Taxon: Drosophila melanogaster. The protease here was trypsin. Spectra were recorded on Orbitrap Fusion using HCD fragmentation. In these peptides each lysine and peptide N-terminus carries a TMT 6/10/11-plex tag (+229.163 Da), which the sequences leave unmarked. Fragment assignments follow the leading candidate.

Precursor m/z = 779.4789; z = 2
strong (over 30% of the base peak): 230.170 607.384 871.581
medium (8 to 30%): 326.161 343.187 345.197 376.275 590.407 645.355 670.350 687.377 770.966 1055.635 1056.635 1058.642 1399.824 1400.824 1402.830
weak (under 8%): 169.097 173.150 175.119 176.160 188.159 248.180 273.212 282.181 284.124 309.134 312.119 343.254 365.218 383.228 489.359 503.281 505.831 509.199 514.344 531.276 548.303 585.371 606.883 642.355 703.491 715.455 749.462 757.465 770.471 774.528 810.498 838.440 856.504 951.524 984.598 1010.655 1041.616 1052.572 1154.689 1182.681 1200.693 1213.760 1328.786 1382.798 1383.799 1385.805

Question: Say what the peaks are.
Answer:
607.384,y8++
871.581,y6+
230.170,whole tag
770.966,p-NH3++
376.275,y1+
345.197,b1+
590.407,y3+
687.377,b3+
343.187,int(WR)
670.350,b3-NH3+
489.359,y2+
1213.760,y8+
703.491,y4+
1154.689,a8+
531.276,b2+
838.440,b5-NH3+
951.524,b6-NH3+
514.344,y7++
503.281,a2+
774.528,y5+
770.471,p-H2O++
383.228,int(PAIT)
1052.572,b7-NH3+
169.097,int(PA)
1182.681,b8+
282.181,int(PAI)
1010.655,y7-NH3+
505.831,y7-NH3++

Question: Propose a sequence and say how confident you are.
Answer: {"DWRPAITIK": "99%"}